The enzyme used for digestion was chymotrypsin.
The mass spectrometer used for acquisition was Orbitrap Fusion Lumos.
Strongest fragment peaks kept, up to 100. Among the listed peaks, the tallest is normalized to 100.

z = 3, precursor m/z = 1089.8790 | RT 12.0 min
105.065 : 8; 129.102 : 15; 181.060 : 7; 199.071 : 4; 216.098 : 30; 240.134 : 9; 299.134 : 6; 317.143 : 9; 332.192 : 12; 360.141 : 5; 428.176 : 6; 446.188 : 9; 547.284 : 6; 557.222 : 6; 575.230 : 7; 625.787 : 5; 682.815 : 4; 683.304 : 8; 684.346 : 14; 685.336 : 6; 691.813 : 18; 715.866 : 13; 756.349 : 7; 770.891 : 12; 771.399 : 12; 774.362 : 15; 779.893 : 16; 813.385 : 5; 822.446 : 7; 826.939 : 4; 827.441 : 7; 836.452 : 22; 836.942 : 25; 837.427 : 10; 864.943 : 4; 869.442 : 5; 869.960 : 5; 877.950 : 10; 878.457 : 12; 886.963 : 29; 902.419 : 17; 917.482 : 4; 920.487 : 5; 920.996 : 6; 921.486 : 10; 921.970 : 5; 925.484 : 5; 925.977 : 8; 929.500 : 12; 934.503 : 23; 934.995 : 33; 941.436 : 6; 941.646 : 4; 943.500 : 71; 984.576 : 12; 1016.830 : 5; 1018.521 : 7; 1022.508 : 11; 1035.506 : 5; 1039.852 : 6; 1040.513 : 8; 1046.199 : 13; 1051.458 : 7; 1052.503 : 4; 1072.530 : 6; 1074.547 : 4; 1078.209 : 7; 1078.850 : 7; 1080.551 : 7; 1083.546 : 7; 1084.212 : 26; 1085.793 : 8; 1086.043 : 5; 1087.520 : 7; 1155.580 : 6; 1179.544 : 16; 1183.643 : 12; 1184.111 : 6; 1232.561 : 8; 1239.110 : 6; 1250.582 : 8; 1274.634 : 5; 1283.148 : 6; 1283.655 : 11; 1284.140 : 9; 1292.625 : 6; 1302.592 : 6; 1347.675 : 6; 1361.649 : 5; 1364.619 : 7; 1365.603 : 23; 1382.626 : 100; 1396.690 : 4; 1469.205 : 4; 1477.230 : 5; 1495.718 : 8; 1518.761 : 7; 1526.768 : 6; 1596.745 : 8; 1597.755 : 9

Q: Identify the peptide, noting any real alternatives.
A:
1. SQTEEKAQGKSQKQITIPSQEQEHSQKAN (confidence 99%)

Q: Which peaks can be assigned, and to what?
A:
* 199.07 = b2-NH3
* 216.10 = b2
* 299.13 = b3-H2O
* 317.14 = b3
* 332.19 = y3
* 360.14 = internal TEE
* 428.18 = b4-H2O
* 446.19 = b4
* 547.28 = y5
* 557.22 = b5-H2O
* 575.23 = b5
* 682.82 = y12-H2O^2
* 683.30 = y12-NH3^2
* 684.35 = y6
* 691.81 = y12^2
* 715.87 = b13^2
* 756.35 = b7-H2O
* 770.89 = b14-H2O^2
* 771.40 = b14-H2O^2 M+1
* 774.36 = b7
* 779.89 = b14^2
* 813.39 = y7
* 827.44 = b15-H2O^2
* 877.95 = b16-H2O^2
* 878.46 = b16-NH3^2
* 886.96 = b16^2
* 902.42 = b8
* 934.50 = b17-H2O^2
* 935.00 = b17-NH3^2
* 941.44 = y8
* 943.50 = b17^2
* 1084.21 = precursor-NH3^3
* 1087.52 = b10
* 1155.58 = b21-NH3^2
* 1239.11 = y22-NH3^2
* 1274.63 = y23-NH3^2
* 1283.15 = y23^2
* 1283.66 = b23-H2O^2
* 1284.14 = b23-NH3^2
* 1292.63 = b23^2
* 1364.62 = y12-H2O
* 1365.60 = y12-NH3
* 1382.63 = y12
* 1495.72 = y13
* 1526.77 = y27^2
* 1596.75 = y14
* 1597.76 = y14 M+1

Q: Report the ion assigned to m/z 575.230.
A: The identity of the m/z 575.230 peak is b5: the first 5 residues (SQTEE), charge 1+.

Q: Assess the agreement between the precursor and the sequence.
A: By calculation the m/z is 1089.8782, which means an error of +0.7 ppm.

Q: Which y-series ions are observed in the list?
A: y3, y5, y6, y7, y8, y12, y13, y14, y23 and y27.

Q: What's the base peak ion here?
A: The peak at m/z 1382.626 belongs to y12, i.e. the last 12 residues (PSQEQEHSQKAN), charge 1+.